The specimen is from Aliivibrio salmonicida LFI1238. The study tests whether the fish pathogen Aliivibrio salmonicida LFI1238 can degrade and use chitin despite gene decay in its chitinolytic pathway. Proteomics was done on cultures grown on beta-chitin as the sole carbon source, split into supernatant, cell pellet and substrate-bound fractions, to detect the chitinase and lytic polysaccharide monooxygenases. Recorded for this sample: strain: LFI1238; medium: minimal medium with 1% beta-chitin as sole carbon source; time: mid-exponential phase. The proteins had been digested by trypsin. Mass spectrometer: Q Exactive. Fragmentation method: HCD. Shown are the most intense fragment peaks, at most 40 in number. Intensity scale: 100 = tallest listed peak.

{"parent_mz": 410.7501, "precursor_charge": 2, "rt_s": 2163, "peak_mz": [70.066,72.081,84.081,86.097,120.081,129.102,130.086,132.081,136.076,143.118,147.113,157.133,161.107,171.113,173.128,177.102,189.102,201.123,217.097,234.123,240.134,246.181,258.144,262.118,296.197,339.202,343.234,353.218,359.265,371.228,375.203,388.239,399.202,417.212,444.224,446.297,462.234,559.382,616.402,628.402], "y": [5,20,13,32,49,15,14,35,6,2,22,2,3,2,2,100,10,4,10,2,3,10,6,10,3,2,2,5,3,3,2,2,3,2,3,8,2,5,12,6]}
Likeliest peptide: not identified
Precursor neutral mass: 819.486 Da